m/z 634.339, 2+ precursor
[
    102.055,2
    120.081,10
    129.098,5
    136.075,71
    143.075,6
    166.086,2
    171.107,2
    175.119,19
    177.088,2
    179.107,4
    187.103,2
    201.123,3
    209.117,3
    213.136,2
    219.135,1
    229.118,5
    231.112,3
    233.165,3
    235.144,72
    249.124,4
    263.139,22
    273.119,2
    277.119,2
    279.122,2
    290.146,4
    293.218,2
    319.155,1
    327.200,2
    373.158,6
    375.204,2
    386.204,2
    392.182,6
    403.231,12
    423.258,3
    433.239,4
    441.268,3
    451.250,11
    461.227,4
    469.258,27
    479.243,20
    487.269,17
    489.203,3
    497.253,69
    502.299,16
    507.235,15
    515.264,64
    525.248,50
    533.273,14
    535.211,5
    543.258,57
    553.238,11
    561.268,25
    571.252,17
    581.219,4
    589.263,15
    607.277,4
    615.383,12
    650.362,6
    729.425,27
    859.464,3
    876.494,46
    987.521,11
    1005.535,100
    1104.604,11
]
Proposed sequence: YVEFNLVLDR
Est. probability: 99%
Modifications: none
Elemental formula: C59H90N14O17
Share of listed intensity explained: 49%
Measured neutral mass: 1266.663 Da
Fragment annotation:
[
    102.055,2 = E immonium
    120.081,10 = F immonium
    129.098,5 = unknown
    136.075,71 = Y immonium
    143.075,6 = unknown
    166.086,2 = unknown
    171.107,2 = unknown
    175.119,19 = y1
    177.088,2 = unknown
    179.107,4 = unknown
    187.103,2 = unknown
    201.123,3 = internal-VE-28
    209.117,3 = unknown
    213.136,2 = unknown
    219.135,1 = unknown
    229.118,5 = internal-VE
    231.112,3 = unknown
    233.165,3 = unknown
    235.144,72 = a2
    249.124,4 = internal-EF-28
    263.139,22 = b2
    273.119,2 = y2-17
    277.119,2 = internal-EF
    279.122,2 = unknown
    290.146,4 = y2
    293.218,2 = unknown
    319.155,1 = unknown
    327.200,2 = internal-NLV
    373.158,6 = unknown
    375.204,2 = internal-FNL
    386.204,2 = y3-17
    392.182,6 = b3
    403.231,12 = y3
    423.258,3 = unknown
    433.239,4 = unknown
    441.268,3 = internal-LVLD
    451.250,11 = unknown
    461.227,4 = unknown
    469.258,27 = unknown
    479.243,20 = unknown
    487.269,17 = unknown
    489.203,3 = unknown
    497.253,69 = unknown
    502.299,16 = y4
    507.235,15 = unknown
    515.264,64 = unknown
    525.248,50 = unknown
    533.273,14 = unknown
    535.211,5 = unknown
    543.258,57 = unknown
    553.238,11 = unknown
    561.268,25 = unknown
    571.252,17 = unknown
    581.219,4 = unknown
    589.263,15 = unknown
    607.277,4 = unknown
    615.383,12 = y5
    650.362,6 = unknown
    729.425,27 = y6
    859.464,3 = y7-17
    876.494,46 = y7
    987.521,11 = y8-18
    1005.535,100 = y8
    1104.604,11 = y9
]

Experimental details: Enzyme: trypsin.